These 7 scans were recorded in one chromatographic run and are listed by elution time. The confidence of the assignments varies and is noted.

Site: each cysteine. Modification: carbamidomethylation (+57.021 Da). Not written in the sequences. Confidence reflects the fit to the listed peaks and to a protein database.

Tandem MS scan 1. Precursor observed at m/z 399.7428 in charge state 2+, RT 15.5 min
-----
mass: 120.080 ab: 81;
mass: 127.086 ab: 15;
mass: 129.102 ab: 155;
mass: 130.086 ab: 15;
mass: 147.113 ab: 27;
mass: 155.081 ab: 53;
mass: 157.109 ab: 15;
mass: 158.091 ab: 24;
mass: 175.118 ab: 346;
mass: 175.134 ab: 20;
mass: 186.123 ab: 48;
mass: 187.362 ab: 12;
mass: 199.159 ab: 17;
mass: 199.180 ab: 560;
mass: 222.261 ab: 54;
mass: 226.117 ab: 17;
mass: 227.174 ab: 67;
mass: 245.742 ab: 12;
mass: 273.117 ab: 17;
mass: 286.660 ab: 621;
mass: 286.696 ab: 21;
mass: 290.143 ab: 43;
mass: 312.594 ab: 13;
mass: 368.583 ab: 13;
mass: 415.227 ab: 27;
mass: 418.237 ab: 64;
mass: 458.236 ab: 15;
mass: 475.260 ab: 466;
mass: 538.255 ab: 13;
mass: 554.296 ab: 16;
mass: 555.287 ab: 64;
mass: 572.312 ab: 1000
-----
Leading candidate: LLPGKDR
Confidence in the match: secure
Competing matches: none in contention
Modified residues: none | Organism: Mus musculus
Fragment annotation: y(1) = 175.118, y(2) = 290.143, y(3) = 418.237, y(4) = 475.260, y(5) = 572.312, y(5)++ = 286.660, b(2) = 227.174, y(1)-H2O = 157.109, y(1)-NH3 = 158.091, y(2)-NH3 = 273.117, y(4)-NH3 = 458.236, y(5)-H2O = 554.296, y(5)-NH3 = 555.287, a(2) = 199.180, int(PG-CO) = 127.086, int(PG) = 155.081, int(GK) = 186.123

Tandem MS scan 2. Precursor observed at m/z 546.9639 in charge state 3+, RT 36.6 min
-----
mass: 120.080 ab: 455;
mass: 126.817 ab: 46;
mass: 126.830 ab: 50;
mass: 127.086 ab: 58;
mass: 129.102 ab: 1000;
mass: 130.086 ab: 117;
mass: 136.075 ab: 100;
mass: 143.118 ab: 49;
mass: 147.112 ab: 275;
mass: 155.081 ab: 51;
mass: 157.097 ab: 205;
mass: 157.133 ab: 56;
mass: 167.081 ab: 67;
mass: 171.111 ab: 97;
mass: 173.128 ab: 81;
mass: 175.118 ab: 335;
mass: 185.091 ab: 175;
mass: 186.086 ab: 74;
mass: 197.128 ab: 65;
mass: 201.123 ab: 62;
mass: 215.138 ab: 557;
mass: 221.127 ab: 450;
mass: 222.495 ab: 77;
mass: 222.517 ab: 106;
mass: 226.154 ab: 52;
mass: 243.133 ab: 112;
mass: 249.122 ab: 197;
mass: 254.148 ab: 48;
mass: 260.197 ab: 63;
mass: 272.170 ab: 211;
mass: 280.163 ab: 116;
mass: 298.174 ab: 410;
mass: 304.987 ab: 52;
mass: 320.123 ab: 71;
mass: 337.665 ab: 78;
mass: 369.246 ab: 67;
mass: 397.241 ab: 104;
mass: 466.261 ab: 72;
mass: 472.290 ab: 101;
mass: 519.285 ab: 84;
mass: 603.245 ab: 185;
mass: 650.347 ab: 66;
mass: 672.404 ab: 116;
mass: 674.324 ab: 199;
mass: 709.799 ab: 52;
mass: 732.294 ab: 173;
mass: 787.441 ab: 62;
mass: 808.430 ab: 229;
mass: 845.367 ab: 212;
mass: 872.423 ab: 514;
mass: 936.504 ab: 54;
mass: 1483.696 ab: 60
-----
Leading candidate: LEPSLVKPTPGM[+15.9949]TPR
Confidence in the match: probable
Competing matches: none in contention
Modified residues: oxidation on M12 | Organism: Mus musculus
Fragment annotation: y(1) = 175.118, y(2) = 272.170, y(6) = 674.324, y(6)++ = 337.665, y(8) = 872.423, y(12)++ = 650.347, b(2) = 243.133, y(8)-CH4SO = 808.430, a(2) = 215.138, int(PSL-H2O) = 280.163, int(PSL) = 298.174, int(PSLV) = 397.241

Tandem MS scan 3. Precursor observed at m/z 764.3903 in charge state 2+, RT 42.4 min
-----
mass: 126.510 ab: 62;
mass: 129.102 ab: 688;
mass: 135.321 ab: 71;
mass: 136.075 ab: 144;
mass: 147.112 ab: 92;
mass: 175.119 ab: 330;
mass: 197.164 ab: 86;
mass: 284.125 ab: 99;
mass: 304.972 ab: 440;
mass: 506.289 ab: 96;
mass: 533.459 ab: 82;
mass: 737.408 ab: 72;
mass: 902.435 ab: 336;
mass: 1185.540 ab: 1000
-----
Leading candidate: KTLPADVQSYYSR
Confidence in the match: probable
Competing matches: none in contention
Modified residues: none | Organism: Mus musculus
Fragment annotation: y(1) = 175.119, y(7) = 902.435, y(10) = 1185.540, int(PAD) = 284.125, imm(Y) = 136.075

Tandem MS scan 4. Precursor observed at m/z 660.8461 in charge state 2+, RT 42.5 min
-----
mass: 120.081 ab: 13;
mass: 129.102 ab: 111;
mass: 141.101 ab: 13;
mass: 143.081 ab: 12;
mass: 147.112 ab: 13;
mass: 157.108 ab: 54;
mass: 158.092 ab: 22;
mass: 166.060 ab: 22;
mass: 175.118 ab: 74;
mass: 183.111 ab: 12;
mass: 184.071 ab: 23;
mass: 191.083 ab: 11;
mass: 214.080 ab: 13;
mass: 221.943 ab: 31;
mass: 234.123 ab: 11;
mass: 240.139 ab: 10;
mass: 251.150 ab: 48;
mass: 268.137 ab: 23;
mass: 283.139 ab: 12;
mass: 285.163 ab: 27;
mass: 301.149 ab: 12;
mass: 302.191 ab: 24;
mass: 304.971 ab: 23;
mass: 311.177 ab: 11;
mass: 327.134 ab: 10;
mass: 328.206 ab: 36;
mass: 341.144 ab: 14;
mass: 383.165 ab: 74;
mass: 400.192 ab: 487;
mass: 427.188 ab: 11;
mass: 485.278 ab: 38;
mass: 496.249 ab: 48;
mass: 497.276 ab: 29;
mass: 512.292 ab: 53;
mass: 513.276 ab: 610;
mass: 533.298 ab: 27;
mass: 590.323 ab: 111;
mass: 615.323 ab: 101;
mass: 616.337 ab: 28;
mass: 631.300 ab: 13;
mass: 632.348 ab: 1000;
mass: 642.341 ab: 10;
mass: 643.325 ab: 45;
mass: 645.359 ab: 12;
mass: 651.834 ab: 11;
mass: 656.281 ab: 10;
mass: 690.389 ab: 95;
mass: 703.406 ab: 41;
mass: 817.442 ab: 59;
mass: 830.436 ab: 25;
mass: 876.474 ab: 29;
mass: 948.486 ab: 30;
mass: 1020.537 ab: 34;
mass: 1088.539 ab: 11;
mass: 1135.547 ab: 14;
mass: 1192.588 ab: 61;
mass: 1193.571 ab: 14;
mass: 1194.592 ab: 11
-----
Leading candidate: no reliable match

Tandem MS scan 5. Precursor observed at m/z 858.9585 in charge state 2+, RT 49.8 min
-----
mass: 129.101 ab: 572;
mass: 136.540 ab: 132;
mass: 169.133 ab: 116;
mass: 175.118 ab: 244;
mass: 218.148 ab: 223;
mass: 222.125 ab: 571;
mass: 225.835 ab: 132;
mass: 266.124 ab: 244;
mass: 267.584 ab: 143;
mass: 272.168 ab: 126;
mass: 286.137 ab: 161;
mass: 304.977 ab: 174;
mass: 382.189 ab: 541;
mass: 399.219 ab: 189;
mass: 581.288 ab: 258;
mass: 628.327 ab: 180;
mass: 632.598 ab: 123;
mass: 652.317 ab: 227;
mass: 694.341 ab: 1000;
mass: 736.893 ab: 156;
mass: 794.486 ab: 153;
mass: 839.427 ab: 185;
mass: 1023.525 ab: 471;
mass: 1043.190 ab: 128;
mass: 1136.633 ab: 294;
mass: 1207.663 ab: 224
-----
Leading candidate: LMHQAALLGHALQDAK
Confidence in the match: probable
Competing matches: none in contention
Modified residues: none | Organism: Mus musculus
Fragment annotation: y(2) = 218.148, y(8) = 839.427, y(11) = 1136.633, y(12) = 1207.663, y(14)++ = 736.893, b(3) = 382.189, b(5) = 581.288, b(6) = 652.317, y(1)-H2O = 129.101, y(6)-NH3 = 628.327, int(GHA) = 266.124

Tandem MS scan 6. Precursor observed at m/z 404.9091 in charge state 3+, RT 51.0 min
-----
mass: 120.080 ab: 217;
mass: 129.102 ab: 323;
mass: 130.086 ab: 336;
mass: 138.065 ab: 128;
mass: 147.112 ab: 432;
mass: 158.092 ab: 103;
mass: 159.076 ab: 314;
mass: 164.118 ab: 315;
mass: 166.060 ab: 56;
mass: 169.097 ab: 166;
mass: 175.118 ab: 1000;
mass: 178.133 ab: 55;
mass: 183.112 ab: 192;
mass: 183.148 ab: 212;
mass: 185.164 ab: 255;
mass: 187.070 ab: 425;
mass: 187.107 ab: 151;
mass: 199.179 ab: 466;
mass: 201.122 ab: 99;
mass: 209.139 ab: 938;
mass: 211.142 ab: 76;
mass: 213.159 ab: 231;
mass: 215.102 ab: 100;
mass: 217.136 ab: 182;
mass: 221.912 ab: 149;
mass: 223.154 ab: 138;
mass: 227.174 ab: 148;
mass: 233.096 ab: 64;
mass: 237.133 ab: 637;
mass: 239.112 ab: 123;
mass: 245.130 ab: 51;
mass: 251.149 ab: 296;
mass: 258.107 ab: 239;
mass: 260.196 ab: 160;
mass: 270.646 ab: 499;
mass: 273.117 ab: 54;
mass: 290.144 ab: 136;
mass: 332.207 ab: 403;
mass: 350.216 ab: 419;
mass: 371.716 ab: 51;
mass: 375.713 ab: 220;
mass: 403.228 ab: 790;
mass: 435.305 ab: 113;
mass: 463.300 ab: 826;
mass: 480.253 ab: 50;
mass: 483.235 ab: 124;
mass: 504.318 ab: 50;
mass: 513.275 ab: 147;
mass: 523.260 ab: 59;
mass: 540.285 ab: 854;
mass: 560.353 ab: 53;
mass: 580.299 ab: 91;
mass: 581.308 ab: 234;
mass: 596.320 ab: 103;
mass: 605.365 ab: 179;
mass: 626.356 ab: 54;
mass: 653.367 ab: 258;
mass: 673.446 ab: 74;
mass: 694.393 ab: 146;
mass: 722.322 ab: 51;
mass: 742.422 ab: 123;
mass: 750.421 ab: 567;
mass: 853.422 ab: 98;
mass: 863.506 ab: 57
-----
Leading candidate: HVLLPLHLDR
Confidence in the match: secure
Competing matches: none in contention
Modified residues: none | Organism: Mus musculus
Fragment annotation: y(1) = 175.118, y(2) = 290.144, y(3) = 403.228, y(4) = 540.285, y(4)++ = 270.646, y(5) = 653.367, y(6) = 750.421, y(6)++ = 375.713, y(7) = 863.506, b(2) = 237.133, b(3) = 350.216, b(4) = 463.300, b(5) = 560.353, y(1)-NH3 = 158.092, y(2)-NH3 = 273.117, y(4)-NH3 = 523.260, b(3)-H2O = 332.207, a(2) = 209.139, a(4) = 435.305, int(LP-CO) = 183.148, int(VL-CO) = 185.164, int(LL-CO) = 199.179, int(LP) = 211.142, int(VL) = 213.159, int(LH-CO) = 223.154, int(LL) = 227.174, int(LH) = 251.149

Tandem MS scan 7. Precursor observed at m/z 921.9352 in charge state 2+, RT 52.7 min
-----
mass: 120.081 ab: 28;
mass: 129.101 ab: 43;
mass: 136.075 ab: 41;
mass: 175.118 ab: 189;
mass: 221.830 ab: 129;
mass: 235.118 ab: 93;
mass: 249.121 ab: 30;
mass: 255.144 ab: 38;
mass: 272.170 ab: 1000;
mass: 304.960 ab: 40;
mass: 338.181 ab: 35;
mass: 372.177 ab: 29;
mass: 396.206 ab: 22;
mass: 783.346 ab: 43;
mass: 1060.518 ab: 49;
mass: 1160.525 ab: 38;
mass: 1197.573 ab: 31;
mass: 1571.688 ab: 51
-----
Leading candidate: TFYPHHPQMLGFDPR
Confidence in the match: probable
Competing matches: none in contention
Modified residues: none | Organism: Mus musculus
Fragment annotation: y(1) = 175.118, y(2) = 272.170, y(9) = 1060.518, y(10) = 1197.573, b(2) = 249.121, b(6) = 783.346, b(13) = 1571.688, y(2)-NH3 = 255.144, int(PH) = 235.118, int(PHH) = 372.177, imm(F) = 120.081, imm(Y) = 136.075

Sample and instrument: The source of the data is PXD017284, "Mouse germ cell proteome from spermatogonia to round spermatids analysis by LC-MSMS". Biological source: Mus musculus. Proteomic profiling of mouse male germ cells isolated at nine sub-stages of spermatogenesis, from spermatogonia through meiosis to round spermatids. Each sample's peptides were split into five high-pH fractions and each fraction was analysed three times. Sample details: material: male germ cells; fraction: fraction 4. The proteins had been digested by trypsin. How were the spectra acquired? On Q Exactive HF, using HCD.